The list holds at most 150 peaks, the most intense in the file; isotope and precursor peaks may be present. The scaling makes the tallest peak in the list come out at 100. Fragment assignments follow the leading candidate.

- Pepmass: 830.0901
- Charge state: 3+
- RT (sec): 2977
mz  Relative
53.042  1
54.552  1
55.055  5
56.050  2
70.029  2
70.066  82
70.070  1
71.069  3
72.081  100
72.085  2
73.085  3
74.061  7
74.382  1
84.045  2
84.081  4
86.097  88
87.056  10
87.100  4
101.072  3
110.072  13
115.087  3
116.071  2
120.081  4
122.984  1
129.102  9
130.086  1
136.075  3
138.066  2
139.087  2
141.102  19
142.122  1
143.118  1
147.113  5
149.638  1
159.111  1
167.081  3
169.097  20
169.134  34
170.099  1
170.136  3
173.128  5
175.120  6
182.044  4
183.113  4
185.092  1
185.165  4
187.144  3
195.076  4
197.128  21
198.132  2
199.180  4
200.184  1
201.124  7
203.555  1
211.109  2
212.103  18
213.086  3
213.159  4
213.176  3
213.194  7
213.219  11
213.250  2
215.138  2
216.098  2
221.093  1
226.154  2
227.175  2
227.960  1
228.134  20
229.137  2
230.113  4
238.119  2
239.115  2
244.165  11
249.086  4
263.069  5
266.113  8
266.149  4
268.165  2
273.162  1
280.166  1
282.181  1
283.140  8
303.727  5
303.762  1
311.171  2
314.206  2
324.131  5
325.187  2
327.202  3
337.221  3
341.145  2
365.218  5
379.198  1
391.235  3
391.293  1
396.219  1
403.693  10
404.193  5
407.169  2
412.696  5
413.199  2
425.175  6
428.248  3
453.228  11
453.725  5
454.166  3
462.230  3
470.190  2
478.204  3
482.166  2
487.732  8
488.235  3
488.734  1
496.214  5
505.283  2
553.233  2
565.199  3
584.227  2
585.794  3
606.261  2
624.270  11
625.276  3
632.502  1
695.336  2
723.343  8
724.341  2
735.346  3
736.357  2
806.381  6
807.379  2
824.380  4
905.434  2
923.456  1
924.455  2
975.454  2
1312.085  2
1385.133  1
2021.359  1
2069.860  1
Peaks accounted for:
m/z 70.066: imm P
m/z 71.069: imm P 13C
m/z 72.081: imm V
m/z 73.085: imm V 13C
m/z 74.061: y1^2
m/z 84.045: imm E-H2O
m/z 84.081: imm K-NH3
m/z 86.097: imm L/I
m/z 87.056: imm N
m/z 87.100: imm L/I 13C
m/z 101.072: imm Q
m/z 110.072: imm H
m/z 120.081: imm F
m/z 129.102: y1-H2O
m/z 130.086: y1-NH3
m/z 141.102: internal PA-CO
m/z 147.113: y1
m/z 169.097: internal PA
m/z 169.134: internal PV-CO
m/z 170.099: internal PA 13C
m/z 170.136: internal PV-CO 13C
m/z 173.128: internal VT-CO
m/z 183.113: internal VT-H2O
m/z 185.092: internal PD-CO
m/z 185.165: internal VL-CO
m/z 197.128: internal PV
m/z 198.132: internal PV 13C
m/z 201.124: internal VT
m/z 212.103: internal NP
m/z 213.086: internal PD
m/z 213.159: internal VL
m/z 226.154: y2-H2O
m/z 228.134: internal LN
m/z 229.137: internal LN 13C
m/z 230.113: internal TAG
m/z 239.115: internal HT
m/z 244.165: y2
m/z 266.149: internal PAP
m/z 268.165: internal APV
m/z 283.140: internal NPA
m/z 314.206: internal TVL
m/z 324.131: b3
m/z 325.187: internal LNP
m/z 327.202: internal VLN
m/z 341.145: internal PDQ
m/z 365.218: internal PAPV
m/z 391.235: y3
m/z 403.693: b9-H2O^2
m/z 404.193: b9-H2O^2 13C
m/z 407.169: b4-H2O
m/z 412.696: b9^2
m/z 413.199: b9^2 13C
m/z 425.175: b4
m/z 428.248: internal TVLN
m/z 453.228: b10-H2O^2
m/z 462.230: b10^2
m/z 470.190: internal PDQE
m/z 478.204: b5-H2O
m/z 487.732: y8^2
m/z 488.235: y8^2 13C
m/z 488.734: y8^2 13C2
m/z 496.214: b5
m/z 505.283: y4
m/z 553.233: b6
m/z 584.227: internal PDQEN
m/z 585.794: y10^2
m/z 606.261: b7-H2O
m/z 624.270: b7
m/z 625.276: b7 13C
m/z 723.343: b8
m/z 724.341: b8 13C
m/z 806.381: b9-H2O
m/z 807.379: b9-H2O 13C
m/z 824.380: b9
m/z 905.434: b10-H2O
m/z 923.456: b10
What it could be:
#1 DAHTAGAVTVLNPAPVPDQENFPK (secure)
Modified residues: none | Elemental formula: C110H170N30O36 | Monoisotopic mass: 2487.2394 Da | Intensity explained: 81% | Protein match: Ribokinase (rbsK, A0A3F3H2J9) | Protein positions: 152-175 | Precursor neutral mass: 2487.248 Da | Residues the ladder does not order: D1-H3, L11-A14, P15-V16, P17-E20

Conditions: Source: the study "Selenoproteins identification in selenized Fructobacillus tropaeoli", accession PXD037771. The origin of the sample is Fructobacillus tropaeoli. Experimental condition: strain: CRL 2034; material: cell-free extract; medium: MRSf; time: 24 h growth; extract: size-exclusion chromatography selenium peak fraction, trypsin digest. Enzyme: trypsin. Fragmentation was carried out by HCD, with Q Exactive HF as the instrument.